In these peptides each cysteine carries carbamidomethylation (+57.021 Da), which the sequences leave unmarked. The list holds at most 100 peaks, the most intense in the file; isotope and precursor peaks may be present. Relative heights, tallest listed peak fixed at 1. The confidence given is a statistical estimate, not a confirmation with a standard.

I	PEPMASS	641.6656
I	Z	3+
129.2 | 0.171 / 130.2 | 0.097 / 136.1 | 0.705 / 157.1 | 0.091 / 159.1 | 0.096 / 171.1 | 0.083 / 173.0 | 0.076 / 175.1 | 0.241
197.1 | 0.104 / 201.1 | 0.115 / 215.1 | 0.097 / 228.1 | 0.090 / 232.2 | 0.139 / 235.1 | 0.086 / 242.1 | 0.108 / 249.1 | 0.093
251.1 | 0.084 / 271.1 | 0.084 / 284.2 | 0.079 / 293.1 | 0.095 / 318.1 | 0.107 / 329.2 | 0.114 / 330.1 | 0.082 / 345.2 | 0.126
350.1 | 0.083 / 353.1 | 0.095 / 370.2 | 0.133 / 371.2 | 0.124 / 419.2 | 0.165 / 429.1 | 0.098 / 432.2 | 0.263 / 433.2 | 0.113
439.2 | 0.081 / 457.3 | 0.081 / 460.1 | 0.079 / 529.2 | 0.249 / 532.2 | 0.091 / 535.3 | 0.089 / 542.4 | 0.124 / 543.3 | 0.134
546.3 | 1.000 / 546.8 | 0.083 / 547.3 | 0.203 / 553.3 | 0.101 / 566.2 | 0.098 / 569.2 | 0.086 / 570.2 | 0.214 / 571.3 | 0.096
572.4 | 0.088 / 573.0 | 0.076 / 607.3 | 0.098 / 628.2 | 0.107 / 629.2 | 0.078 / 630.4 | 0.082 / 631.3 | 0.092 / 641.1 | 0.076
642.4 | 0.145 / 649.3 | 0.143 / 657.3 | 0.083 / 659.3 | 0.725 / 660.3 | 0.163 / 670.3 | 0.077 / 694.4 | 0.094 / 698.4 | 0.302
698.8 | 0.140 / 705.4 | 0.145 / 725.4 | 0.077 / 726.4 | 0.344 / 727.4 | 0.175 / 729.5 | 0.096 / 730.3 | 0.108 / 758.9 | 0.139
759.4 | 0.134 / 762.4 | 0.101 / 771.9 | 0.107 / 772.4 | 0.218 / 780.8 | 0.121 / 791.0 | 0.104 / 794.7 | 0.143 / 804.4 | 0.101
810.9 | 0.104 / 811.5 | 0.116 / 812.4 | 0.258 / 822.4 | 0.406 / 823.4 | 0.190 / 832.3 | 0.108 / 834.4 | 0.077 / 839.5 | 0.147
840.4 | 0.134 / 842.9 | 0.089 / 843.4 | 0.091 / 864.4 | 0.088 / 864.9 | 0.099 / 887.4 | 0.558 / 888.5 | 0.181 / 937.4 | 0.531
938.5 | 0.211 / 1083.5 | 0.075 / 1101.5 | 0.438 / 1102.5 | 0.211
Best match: KIQSISDDVDYLNSIGR
Est. probability: 0.99
Modifications: none | Theoretical neutral mass: 1921.9745 Da | Error: +0.2 ppm | Intensity explained: 52% | Cleavages seen: 15 of 16 | Protein's organism: Trichodesmium erythraeum | Neutral mass: 1921.975 Da | Residues whose order the peaks leave open: K1-I2
Fragment annotation: 546.3: y_5, 659.3: y_6, 136.1: immonium Y, 887.4: b_8, 937.4: y_8, 1101.5: b_10, 822.4: y_7, 432.2: y_4, 529.2: y_5-17, 175.1: y_1, 772.4: b_7, 570.2: b_5, 938.5: y_8+i, 1102.5: b_10+i, 823.4: y_7+i, 888.5: b_8+i, 660.3: y_6+i, 232.2: y_2, 370.2: b_3, 345.2: y_3, 542.4: a_5 or b_10-18^2, 329.2: b_6^2, 242.1: b_2, 804.4: y_7-18, 553.3: b_5-17, 215.1: y_2-17, 571.3: b_5+i, 353.1: b_3-17, 157.1: y_1-18, 657.3: b_6, 457.3: b_4, 439.2: b_4-18, 460.1: y_8-18^2, 173.0: y_3^2, 1083.5: b_10-18

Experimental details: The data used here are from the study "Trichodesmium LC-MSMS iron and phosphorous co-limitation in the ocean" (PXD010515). Sample origin: Trichodesmium erythraeum IMS101. The sample was digested using trypsin. Spectra were acquired on Orbitrap Fusion. The fragment scans are low resolution (about ±0.5 m/z).